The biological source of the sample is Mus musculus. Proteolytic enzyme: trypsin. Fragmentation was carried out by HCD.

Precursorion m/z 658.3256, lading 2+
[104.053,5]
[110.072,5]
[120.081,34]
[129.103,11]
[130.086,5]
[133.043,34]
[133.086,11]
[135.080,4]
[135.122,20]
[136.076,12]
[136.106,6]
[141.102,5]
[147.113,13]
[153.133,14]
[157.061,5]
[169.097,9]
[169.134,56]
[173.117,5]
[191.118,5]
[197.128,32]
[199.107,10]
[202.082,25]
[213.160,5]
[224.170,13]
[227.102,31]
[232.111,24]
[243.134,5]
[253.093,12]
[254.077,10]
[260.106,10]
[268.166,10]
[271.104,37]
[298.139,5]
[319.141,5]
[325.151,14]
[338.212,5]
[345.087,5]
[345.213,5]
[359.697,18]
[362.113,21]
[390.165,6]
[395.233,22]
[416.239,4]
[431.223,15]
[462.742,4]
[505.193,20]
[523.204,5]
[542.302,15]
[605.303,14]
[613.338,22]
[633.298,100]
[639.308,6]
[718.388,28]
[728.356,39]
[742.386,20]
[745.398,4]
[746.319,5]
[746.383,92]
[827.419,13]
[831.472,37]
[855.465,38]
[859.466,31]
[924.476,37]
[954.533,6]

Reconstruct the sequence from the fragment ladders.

For precursor m/z 658.3256 and charge 2+: neutral mass 1314.637 Da.

Start at 19.018 (water plus a proton) and follow the y series from the C-terminus:
y1 153.133: +134.115 = K(+6.02)
y2 224.170: +71.037 = A
y3 338.212: +114.042 = N
y4 395.233: +57.021 = G
y5 542.302: +147.069 = F
y6 613.338: +71.036 = A
y7 742.386: +129.048 = E
y8 855.465: +113.079 = L/I
y9 954.533: +99.068 = V
From the final y ion to the full peptide (MH+): 361.11 = an unresolved gap

b ladder, read from the N-terminal end, beginning with a proton (1.007):
b2 202.082: +201.075 = possibly N + S (order not shown)
b3 362.113: +160.031 = C(+57.02)

Partial sequence: [201.075 Da]C[+57.0215]VLEAFGNAK[+6.0201]. L = Leu or Ile.

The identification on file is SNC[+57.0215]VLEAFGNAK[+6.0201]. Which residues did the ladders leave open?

SN weighs 201.075, for the gap of 201.075.
Calculated mass 1314.633 Da; observed 1314.637 Da.

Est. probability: 99%
Assignments: 120.081 = imm. F, 133.043 = imm. C(cam), 135.122 = y1-H2O, 136.106 = y1-NH3, 153.133 = y1, 202.082 = b2, 224.170 = y2, 319.141 = internal FGN, 338.212 = y3, 345.087 = b3-NH3, 362.113 = b3, 395.233 = y4, 542.302 = y5, 613.338 = y6, 742.386 = y7, 855.465 = y8, 954.533 = y9